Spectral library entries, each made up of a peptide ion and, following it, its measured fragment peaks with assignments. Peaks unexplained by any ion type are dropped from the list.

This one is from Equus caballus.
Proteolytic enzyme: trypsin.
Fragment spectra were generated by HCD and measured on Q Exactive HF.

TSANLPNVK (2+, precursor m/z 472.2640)
129.102 12 y1-H2O
130.086 9 y1-NH3
131.081 10 internal SA-CO
141.066 2 internal SA-H2O
147.113 18 y1
159.076 8 internal SA
161.092 54 a2
171.076 29 b2-H2O
186.087 11 internal AN
189.087 32 b2
200.140 4 internal NL-CO
212.103 16 internal PN
228.133 4 internal NL
242.113 16 b3-H2O
246.181 7 y2
260.124 2 b3
273.119 6 internal SAN
299.171 3 internal ANL
311.172 16 internal PNV
325.187 2 internal NLP
343.198 3 y3-NH3
346.171 2 a4
356.156 2 b4-H2O
357.141 3 b4-NH3
360.225 6 y3
374.166 5 b4
386.204 2 internal SANL
424.254 2 internal LPNV
439.265 2 y4-H2O
440.252 7 y4-NH3
457.277 100 y4
463.255 1 p-H2O++
469.243 2 b5-H2O
470.224 2 b5-NH3
487.255 4 b5
570.362 22 y5
667.379 7 y6-NH3
684.404 33 y6
738.415 4 y7-NH3
755.441 53 y7
824.459 3 y8-H2O
842.473 17 y8
Chance of being right: 99%

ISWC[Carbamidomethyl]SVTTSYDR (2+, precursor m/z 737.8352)
159.092 82 immonium W
173.128 10 a2
175.119 24 y1
201.123 9 b2
248.071 2 internal C[Carbamidomethyl]S
290.147 3 y2
369.192 18 b3-H2O
387.205 4 b3
453.210 6 y3
455.715 2 y8-H2O++
529.221 2 b4-H2O
540.242 18 y4
544.738 5 y9++
547.240 3 b4
629.267 7 y10-NH3++
637.782 5 y10++
641.289 25 y5
724.327 3 y6-H2O
742.336 69 y6
841.407 32 y7
910.423 5 y8-H2O
928.437 100 y8
1070.460 4 y9-H2O
1088.469 88 y9
1274.545 17 y10
1361.581 24 y11
Chance of being right: 99%